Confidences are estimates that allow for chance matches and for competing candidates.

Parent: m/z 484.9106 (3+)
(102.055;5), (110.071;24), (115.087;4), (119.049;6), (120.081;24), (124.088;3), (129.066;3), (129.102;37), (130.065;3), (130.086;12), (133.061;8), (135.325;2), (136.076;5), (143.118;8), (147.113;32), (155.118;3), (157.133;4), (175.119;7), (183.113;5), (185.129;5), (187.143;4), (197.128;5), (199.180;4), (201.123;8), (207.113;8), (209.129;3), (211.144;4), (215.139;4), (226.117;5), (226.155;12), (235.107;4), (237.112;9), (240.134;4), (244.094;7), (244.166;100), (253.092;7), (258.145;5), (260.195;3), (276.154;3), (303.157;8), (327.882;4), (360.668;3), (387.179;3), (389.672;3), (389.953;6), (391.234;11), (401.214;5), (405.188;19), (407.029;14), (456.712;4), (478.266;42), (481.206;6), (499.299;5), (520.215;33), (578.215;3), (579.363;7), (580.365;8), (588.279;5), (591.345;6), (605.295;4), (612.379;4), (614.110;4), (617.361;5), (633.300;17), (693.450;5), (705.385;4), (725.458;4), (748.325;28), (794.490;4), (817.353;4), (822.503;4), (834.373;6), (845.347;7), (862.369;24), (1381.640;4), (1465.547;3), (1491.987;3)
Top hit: N[Ammonia-loss]GIHDLDNISFPK
Confidence: more likely than not, 70%
Not ruled out: nothing close
Precursor neutral mass: 1451.710 Da
Marked peaks:
147.11 → y1
244.17 → y2
391.23 → y3
478.27 → y4
591.35 → y5
405.19 → b4
520.22 → b5
633.30 → b6
748.33 → b7
862.37 → b8
129.10 → y1-H2O
130.09 → y1-NH3
226.16 → y2-H2O
387.18 → b4-H2O
845.35 → b8-NH3
240.13 → a3
834.37 → a8
183.11 → internal-IS-H2O
201.12 → internal-IS
207.11 → internal-SF-CO
235.11 → internal-SF
253.09 → internal-HD
481.21 → internal-HDLD
110.07 → imm(H)
120.08 → imm(F)

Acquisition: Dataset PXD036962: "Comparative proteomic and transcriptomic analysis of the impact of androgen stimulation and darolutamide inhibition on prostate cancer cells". Sample: Homo sapiens. Experimental condition: strain: VCaP; material: prostate cancer cell line. The enzyme used for digestion was trypsin. Instrument and fragmentation method: Q Exactive Plus, HCD.